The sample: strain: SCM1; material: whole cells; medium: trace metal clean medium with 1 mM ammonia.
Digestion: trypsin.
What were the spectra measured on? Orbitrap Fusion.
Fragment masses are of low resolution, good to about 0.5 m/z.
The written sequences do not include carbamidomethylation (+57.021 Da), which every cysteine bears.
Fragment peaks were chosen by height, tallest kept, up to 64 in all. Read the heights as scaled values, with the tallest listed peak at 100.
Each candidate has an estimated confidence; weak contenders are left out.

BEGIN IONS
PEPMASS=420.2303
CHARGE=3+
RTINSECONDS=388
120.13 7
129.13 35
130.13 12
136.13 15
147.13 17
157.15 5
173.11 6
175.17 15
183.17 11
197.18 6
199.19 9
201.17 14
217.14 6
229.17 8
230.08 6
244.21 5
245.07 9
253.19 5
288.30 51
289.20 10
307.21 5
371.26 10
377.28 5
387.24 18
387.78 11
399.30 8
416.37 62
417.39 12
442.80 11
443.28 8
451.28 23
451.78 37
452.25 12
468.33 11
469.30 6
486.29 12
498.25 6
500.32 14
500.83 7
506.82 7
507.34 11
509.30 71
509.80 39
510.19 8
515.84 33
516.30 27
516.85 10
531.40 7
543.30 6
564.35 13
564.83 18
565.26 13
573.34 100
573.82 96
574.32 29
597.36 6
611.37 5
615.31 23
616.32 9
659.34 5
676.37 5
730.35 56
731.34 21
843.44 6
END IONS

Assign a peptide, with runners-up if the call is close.
IDEVRDDLRK (99%)

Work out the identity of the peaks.
- y1-H2O+, 129.13
- y1+, 147.13
- a2+, 201.17
- b2+, 229.17
- b5++, 307.21
- y3-NH3+, 399.30
- y3+, 416.37
- y3+ isotope, 417.39
- y7++, 451.28
- y8-H2O++, 506.82
- y8++, 515.84
- y4+, 531.40
- y9++, 573.34
- b7+, 843.44

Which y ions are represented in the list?
y1, y3, y4, y7, y8 and y9.

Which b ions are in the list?
b2, b5 and b7.